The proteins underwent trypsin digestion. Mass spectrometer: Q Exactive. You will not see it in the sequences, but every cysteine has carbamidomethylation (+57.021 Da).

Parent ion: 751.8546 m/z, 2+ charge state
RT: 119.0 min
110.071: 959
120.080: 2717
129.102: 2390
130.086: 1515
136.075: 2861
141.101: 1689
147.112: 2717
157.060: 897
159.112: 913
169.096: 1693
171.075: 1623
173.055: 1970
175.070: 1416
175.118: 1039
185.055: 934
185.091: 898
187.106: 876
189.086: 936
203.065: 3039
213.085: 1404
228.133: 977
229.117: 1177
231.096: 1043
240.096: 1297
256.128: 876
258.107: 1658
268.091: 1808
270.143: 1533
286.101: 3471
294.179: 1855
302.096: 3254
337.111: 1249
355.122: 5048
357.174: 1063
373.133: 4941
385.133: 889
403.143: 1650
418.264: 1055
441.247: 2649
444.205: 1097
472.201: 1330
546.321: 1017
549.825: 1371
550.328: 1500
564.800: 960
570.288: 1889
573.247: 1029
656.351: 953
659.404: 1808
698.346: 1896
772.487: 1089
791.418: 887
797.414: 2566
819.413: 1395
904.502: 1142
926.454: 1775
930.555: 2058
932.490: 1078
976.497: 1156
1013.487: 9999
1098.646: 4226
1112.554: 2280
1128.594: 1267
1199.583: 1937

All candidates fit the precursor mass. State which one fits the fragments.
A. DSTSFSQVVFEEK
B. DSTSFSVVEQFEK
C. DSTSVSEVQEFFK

C.

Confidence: firm, 99%
Matched peaks:
mz,ion
120.080,F immonium
129.102,y1-H2O
130.086,y1-NH3
147.112,y1
159.112,SV-CO internal
169.096,SV-H2O internal
171.075,ST-H2O internal
175.070,a2
185.055,b2-H2O
187.106,SV internal
189.086,ST internal
203.065,b2
228.133,VQ internal
229.117,EV internal
240.096,QE-H2O internal
258.107,QE internal
286.101,b3-H2O
294.179,y2
357.174,EVQ internal
373.133,b4-H2O
441.247,y3
444.205,SEVQ internal
472.201,b5-H2O
570.288,y4
698.346,y5
797.414,y6
926.454,y7
1013.487,y8
1112.554,y9
1199.583,y10